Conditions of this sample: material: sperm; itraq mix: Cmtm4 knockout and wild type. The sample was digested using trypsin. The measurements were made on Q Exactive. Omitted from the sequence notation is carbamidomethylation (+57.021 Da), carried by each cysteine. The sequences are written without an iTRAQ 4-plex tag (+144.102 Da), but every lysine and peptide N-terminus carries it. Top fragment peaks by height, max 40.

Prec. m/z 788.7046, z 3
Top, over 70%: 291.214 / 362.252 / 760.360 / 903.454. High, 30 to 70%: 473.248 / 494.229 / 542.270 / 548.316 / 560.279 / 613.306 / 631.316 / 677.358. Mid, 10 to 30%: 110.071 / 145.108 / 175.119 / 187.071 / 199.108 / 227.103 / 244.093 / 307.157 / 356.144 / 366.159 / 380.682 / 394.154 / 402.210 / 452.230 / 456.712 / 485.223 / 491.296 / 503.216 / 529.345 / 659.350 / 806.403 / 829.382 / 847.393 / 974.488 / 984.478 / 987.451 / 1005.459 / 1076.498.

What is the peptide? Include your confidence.
AGEASAESTGAADGAAPEEGEAK
Estimated confidence: 0.99
Close rivals: none close

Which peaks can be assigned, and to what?
145.108 is whole tag | 187.071 is internal-GE | 199.108 is internal-PE-CO | 227.103 is internal-PE | 244.093 is internal-ADG | 291.214 is y1 | 356.144 is internal-PEE | 362.252 is y2 | 402.210 is b3 | 452.230 is y7^2+ | 473.248 is b4 | 491.296 is y3 | 542.270 is b5-H2O | 548.316 is y4 | 560.279 is b5 | 613.306 is b6-H2O | 631.316 is b6 | 659.350 is y5-H2O | 677.358 is y5 | 760.360 is b7 | 806.403 is y6 | 829.382 is b8-H2O | 847.393 is b8 | 903.454 is y7 | 974.488 is y8 | 987.451 is b10-H2O | 1005.459 is b10 | 1076.498 is b11